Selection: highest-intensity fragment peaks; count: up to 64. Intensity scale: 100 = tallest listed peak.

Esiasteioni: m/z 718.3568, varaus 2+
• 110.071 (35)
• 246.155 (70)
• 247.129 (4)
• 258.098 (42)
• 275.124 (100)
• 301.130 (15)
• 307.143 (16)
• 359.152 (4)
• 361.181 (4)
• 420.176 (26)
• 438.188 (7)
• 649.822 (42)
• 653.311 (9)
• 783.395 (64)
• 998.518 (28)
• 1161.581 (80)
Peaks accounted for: 246.155 [y2] | 361.181 [y3] | 783.395 [y7] | 998.518 [y9] | 1161.581 [y10] | 649.822 [y11^2] | 275.124 [b2] | 438.188 [b3] | 653.311 [b5] | 420.176 [b3-H2O] | 247.129 [a2] | 301.130 [internal HY] | 110.071 [H immonium]
Sequence: HHYSKPPLDDAR (confident, 99%)
PTMs: none | Elemental formula: C63H94N20O19 | Calculated mass: 1434.7004 Da | Matched intensity: 89% | Cleavages seen: 6 of 11 | From protein: Tail-specific protease prc (prc, Q88M55) | Residues: 65-76 | Neutral mass: 1434.699 Da | Order not fixed by the main ion series: S4-K5, P6-D9, A11-R12

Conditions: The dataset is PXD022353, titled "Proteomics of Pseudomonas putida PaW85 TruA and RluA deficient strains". The sample was prepared from Pseudomonas putida KT2440. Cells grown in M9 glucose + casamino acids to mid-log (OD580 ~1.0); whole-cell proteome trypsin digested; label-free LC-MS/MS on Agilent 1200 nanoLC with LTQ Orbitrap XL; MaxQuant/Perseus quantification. The sample: strain: PaW85 (KT2440 isogenic); material: whole cells; genotype: rluA deletion; medium: M9 glucose + casamino acids; time: mid-log phase. Cleavage enzyme: trypsin. The peptides were measured on LTQ Orbitrap XL.